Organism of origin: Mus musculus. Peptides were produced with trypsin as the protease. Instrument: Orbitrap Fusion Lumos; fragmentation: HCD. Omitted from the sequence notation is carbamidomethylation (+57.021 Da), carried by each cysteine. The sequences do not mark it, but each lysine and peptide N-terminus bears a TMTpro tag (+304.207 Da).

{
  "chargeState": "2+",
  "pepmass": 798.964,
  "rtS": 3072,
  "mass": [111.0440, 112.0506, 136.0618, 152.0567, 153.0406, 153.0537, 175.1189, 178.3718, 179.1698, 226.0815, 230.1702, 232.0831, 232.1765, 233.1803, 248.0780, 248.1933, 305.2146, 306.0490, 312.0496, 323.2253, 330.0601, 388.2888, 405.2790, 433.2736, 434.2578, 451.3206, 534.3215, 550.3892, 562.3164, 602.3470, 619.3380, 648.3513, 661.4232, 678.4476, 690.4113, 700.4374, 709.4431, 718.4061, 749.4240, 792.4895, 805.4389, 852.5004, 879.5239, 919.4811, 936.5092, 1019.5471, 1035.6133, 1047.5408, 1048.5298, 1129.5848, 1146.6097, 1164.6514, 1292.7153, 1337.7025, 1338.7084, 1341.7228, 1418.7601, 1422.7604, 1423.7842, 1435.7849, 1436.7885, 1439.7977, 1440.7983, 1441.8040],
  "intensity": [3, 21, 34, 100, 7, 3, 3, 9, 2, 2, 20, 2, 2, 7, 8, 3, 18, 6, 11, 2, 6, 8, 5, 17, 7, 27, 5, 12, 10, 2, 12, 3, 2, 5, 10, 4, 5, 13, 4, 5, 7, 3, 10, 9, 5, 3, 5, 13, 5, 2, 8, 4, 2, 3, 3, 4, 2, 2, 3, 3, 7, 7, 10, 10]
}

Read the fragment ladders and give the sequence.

The precursor, m/z 798.964 with charge state 2+, has neutral mass 1595.913 Da.

y series, C-terminal residue first, counted from water plus a proton (19.018):
y1 451.3206: +432.3028 = K(+304.21)
y2 550.3892: +99.0686 = V
y3 678.4476: +128.0584 = Q
y4 792.4895: +114.0419 = N
y5 879.5239: +87.0344 = S
y ion 1035.6133: +156.0894 = tentatively R, or G + V, order unknown
y ion 1164.6514: +129.0381 = E
Gap between the last y ion and the whole peptide (MH+): 432.27 = Q with the terminal +304.21

b-ion ladder, read starting at the N-terminus, from a single proton (1.007):
b1 433.2736: +432.2663 = Q with the terminal +304.21
b2 562.3164: +129.0428 = E
b3 619.3380: +57.0216 = G
b4 718.4061: +99.0681 = V
b5 805.4389: +87.0328 = S
b6 919.4811: +114.0422 = N
b7 1047.5408: +128.0597 = Q
b8 1146.6097: +99.0689 = V
Beyond the last b ion, up to the whole peptide (MH+, less water): 432.30 = K(+304.21)

Match = QEGVSNQVK, mass (calc.) = 1595.913 Da.

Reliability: secure, 99%
Ions assigned:
  305.2146 whole tag
  405.2790 a1
  433.2736 b1
  451.3206 y1
  534.3215 a2
  550.3892 y2
  562.3164 b2
  619.3380 b3
  661.4232 y3-NH3
  678.4476 y3
  690.4113 a4
  718.4061 b4
  792.4895 y4
  805.4389 b5
  879.5239 y5
  919.4811 b6
  1019.5471 a7
  1035.6133 y7
  1047.5408 b7
  1129.5848 b8-NH3
  1146.6097 b8
  1164.6514 y8